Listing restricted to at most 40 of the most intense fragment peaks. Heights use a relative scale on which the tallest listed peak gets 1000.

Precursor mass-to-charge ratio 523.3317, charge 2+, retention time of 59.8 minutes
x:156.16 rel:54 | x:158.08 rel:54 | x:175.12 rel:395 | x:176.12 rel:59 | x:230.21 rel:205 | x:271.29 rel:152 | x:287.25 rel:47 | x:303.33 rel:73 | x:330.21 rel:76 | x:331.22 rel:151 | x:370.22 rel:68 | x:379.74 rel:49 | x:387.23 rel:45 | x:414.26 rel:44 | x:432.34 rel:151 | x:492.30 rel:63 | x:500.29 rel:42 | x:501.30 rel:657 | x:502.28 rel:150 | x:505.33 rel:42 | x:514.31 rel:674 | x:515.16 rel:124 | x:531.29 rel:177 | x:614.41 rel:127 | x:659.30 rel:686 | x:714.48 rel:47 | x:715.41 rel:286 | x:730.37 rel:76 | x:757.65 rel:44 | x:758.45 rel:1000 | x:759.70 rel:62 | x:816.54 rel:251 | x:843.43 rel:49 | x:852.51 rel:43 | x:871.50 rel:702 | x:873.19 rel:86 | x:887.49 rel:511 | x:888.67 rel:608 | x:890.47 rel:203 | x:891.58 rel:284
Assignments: {"y1 +R": 175.12, "y3 +VI": 387.23, "y5 +VQ": 614.41, "y6 +T": 715.41, "b1 +(tmt)-T": 331.22, "b2 +T": 432.34, "b3 +V": 531.29, "b4 +Q": 659.30, "b5 +V": 758.45, "b6 +I": 871.50, "y1-NH3": 158.08, "y3-NH3": 370.22, "b2-H2O": 414.26, "a1": 303.33, "a5": 730.37, "a6": 843.43, "precursor-H2O++": 514.31}
Putative IDs:
* (tmt)-TTVQVIR	0.99
Mass error: -0.6 ppm
Bonds covered: 6 of 6
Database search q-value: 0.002
Protein: Endoplasmic reticulum transmembrane protein (PAPYR_4311, A0ABQ8US69)
Position in protein: 135-141
Organism: Paratrimastix pyriformis
Order taken from the database: none

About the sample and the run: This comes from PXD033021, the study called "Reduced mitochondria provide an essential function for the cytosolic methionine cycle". Biological source: Paratrimastix pyriformis. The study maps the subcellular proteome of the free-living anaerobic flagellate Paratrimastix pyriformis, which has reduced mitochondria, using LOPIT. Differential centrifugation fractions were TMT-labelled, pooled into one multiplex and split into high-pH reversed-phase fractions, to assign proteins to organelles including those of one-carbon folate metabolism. Recorded for this sample: material: cells; tmt channels: differential centrifugation subcellular fractions (LOPIT). Enzyme: trypsin. The instrument was Orbitrap Fusion, and the fragmentation method was CID. The fragment scans are low resolution (about ±0.5 m/z).